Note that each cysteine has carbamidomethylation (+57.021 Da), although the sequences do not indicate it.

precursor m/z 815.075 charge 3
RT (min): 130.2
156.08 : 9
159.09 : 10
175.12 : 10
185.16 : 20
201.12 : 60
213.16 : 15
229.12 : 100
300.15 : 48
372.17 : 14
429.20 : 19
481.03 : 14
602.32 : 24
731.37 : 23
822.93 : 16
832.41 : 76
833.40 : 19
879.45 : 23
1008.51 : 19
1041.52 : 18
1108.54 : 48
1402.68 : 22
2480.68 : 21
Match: VEAEWANLKDGPSTLTEAEVQR - highly likely, 90%
Modifications: none | Elemental formula: C105H167N29O38 | Explained intensity: 68% | Taxon: Pseudomonas aeruginosa | Stretches of unproven order: V1-E2, W5-A6, N7-K9, D10-L15, A18-Q21
Identified fragments: [(159.09, "immonium W"), (175.12, "y(1)"), (201.12, "a(2)"), (229.12, "b(2)"), (300.15, "b(3)"), (372.17, "int. WAN"), (429.20, "b(4)"), (602.32, "y(5)"), (731.37, "y(6)"), (832.41, "y(7)"), (879.45, "y(16) 2+"), (1402.68, "y(13)")]

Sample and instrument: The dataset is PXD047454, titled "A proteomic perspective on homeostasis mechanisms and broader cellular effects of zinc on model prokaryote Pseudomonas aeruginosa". The material is from Pseudomonas aeruginosa PAO1. Digestion was done with trypsin. Acquisition instrument: Q Exactive.